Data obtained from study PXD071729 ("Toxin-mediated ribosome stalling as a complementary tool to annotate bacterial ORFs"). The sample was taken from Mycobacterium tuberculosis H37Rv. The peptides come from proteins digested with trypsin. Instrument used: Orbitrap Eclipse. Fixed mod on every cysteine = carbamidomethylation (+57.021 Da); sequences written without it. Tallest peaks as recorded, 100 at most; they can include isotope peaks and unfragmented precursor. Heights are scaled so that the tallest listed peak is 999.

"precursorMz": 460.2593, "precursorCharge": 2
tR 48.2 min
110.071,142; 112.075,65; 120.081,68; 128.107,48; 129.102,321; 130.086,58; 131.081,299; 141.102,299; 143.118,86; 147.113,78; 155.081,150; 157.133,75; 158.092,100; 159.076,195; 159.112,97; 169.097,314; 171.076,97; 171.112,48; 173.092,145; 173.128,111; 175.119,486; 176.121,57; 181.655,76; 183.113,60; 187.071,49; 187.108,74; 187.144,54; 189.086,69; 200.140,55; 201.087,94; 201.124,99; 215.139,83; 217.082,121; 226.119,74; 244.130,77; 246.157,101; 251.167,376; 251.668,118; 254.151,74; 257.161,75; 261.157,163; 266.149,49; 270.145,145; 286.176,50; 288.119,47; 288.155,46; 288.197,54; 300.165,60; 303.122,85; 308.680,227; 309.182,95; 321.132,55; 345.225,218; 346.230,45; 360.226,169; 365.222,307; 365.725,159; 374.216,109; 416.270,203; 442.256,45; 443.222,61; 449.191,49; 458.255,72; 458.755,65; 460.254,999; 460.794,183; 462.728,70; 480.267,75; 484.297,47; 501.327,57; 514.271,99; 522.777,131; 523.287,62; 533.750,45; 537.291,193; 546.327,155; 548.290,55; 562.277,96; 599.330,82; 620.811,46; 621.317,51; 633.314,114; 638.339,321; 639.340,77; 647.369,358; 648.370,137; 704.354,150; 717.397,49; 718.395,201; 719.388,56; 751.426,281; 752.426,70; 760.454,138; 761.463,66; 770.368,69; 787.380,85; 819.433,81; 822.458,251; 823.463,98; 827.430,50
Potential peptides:
  PALTGPHAR - confident, 99%
Modifications: none | Error: +0.5 ppm | Matched intensity: 26% | Bond coverage: 7 of 8 | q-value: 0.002 | Protein: Copper-sensing transcriptional repressor CsoR (csoR, P9WP49) | Position in protein: 90-98 | Taxon: Mycobacterium tuberculosis | Measured neutral mass: 918.504 Da
Matched peaks: 175.119 y1, 638.339 y6, 169.097 b2, 365.222 b4-H2O, 141.102 a2, 751.426 y7, 822.458 y8, 537.291 y5, 110.071 H immonium, 246.157 y2, 158.092 y1-NH3, 823.463 y8 iso1, 639.340 y6 iso1, 480.267 y4, 752.426 y7 iso1, 176.121 y1 iso1, 621.317 y6-NH3, 286.176 int(ALT)